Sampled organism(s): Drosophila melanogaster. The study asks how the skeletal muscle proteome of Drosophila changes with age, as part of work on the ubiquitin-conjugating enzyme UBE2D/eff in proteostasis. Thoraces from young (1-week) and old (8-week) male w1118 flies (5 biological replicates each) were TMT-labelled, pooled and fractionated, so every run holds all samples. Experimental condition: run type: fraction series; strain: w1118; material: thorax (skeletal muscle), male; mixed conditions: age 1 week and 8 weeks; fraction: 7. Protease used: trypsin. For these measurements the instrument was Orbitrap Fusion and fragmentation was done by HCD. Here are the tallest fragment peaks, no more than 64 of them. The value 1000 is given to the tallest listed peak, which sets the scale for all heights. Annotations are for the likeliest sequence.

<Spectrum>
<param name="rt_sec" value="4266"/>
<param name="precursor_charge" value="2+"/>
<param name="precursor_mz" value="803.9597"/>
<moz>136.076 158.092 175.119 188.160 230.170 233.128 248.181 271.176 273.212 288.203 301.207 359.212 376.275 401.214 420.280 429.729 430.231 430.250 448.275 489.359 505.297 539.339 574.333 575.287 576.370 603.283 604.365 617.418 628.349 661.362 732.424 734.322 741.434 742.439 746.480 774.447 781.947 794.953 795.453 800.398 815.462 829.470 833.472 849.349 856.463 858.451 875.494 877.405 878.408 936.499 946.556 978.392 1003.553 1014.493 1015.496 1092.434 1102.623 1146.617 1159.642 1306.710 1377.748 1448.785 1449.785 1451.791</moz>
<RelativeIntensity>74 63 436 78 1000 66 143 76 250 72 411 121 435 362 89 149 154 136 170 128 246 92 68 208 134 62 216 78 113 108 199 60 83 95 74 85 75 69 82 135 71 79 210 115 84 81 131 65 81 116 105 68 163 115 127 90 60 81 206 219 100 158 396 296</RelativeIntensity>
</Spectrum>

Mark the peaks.
y1 (175.119) | y2 (288.203) | y6 (574.333) | y7 (661.362) | y8 (774.447) | y9 (875.494) | y10 (1003.553) | y11 (1102.623) | y12 (1159.642) | y13 (1306.710) | b1 (301.207) | b2 (448.275) | b3 (505.297) | b4 (604.365) | b5 (732.424) | b6 (833.472) | b7 (946.556) | y1-NH3 (158.092) | y2-NH3 (271.176) | b6-H2O (815.462) | a1 (273.212) | a2 (420.280) | a4 (576.370) | prec-H2O 2+ (794.953) | prec-NH3 2+ (795.453) | int QTIS (430.231) | cleaved tag (230.170)

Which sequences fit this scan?
(+229.16)-AFGVQTISGTGALR, probability 99%